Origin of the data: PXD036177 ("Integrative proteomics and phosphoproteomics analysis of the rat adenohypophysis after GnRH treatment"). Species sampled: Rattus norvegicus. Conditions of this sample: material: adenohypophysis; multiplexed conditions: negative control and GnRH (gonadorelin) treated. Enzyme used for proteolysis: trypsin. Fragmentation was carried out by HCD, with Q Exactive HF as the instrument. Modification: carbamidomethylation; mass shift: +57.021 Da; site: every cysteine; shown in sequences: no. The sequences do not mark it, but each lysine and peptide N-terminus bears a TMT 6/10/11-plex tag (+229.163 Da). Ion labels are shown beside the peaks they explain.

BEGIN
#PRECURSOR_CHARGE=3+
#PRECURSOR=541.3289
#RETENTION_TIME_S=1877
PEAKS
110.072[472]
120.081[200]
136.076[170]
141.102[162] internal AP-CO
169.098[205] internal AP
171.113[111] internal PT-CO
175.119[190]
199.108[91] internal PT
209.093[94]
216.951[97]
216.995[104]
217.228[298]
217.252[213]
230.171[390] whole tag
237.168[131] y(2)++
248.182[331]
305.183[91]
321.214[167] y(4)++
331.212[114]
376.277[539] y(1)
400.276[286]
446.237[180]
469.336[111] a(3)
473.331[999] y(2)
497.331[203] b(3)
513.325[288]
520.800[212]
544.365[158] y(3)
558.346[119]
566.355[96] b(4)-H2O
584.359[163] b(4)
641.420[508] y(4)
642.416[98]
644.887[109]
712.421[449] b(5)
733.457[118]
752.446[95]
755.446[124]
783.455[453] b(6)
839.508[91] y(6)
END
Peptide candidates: {"GPLSQAPTPAPK": 0.99}
PTMs: only the fixed ones; Theoretical neutral mass: 1620.9605 Da; Bonds covered: 8 of 11; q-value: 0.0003; Protein's organism: Rattus norvegicus; Neutral mass: 1620.965 Da; Order not fixed by the main ion series: G1-L3, P7-T8